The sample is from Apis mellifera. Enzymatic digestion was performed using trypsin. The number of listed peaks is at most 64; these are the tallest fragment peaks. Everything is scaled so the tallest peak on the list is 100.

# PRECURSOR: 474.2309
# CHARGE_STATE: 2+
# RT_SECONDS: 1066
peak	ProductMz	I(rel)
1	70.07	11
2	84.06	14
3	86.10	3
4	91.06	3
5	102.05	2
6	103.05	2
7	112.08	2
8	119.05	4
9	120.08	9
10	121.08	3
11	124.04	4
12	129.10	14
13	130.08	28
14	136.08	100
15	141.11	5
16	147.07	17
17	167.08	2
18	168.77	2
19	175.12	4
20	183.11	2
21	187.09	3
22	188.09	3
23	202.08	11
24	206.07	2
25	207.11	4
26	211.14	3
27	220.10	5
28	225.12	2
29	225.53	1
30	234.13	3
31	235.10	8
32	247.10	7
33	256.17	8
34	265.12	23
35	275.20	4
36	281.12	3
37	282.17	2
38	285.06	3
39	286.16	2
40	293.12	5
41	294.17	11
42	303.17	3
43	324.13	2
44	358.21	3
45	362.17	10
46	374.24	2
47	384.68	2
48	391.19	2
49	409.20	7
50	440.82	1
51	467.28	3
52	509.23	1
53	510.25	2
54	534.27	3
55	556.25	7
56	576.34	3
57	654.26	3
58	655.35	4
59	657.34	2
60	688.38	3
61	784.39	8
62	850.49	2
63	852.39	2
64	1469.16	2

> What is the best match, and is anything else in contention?
YEVFDFK
Reliability: high
Other contenders: none found

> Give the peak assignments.
immonium Y at 136.08, y1-NH3 at 130.08, a2 at 265.12, y1-H2O at 129.10, y2 at 294.17, VFD internal at 362.17, immonium F at 120.08, y6 at 784.39, y3 at 409.20, b2 at 293.12, y5 at 655.35, b5 at 654.26, y3-H2O at 391.19, VFDF internal at 509.23

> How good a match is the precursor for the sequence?
The error is +3.8 ppm relative to the theoretical m/z of 474.2291.

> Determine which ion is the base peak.
That peak, m/z 136.08, is immonium Y: the immonium ion of tyrosine.

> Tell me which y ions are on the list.
y2, y3, y5 and y6.